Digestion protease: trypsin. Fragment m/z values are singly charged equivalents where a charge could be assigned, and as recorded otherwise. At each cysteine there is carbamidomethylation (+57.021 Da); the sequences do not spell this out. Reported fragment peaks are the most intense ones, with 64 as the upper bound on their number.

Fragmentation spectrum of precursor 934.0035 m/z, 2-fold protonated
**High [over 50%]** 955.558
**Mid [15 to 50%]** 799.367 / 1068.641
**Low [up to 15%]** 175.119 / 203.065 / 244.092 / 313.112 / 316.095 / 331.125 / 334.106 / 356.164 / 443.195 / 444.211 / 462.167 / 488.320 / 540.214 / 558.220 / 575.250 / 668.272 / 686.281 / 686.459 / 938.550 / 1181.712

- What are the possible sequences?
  {"(pyro)-QIMSDQLLPGDVVSLIR": "very strong, 99%"}

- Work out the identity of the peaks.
  y1 (175.119); y4 (488.320); y6 (686.459); y9 (955.558); y10 (1068.641); b3 (356.164); b4 (443.195); b5 (558.220); b6 (686.281); b7 (799.367); b5-H2O (540.214); b6-H2O (668.272); int(SD) (203.065); int(DQ) (244.092); int(SDQ-H2O) (313.112); int(MSD-H2O) (316.095); int(SDQ) (331.125); int(MSD) (334.106); int(SDQL) (444.211); int(MSDQ) (462.167)

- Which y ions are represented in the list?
  y1, y4, y6, y9 and y10.

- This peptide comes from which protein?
  Endoplasmic reticulum transmembrane helix translocase (LOC118273077, A0A9R0D9Y8, Spodoptera frugiperda), residues 271 to 287 (not unique: other genes encoding it, 2).

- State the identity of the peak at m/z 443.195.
  m/z 443.195 = b4; the first 4 residues (QIMS), charge 1+.

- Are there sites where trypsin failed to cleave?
  Missed sites: 0.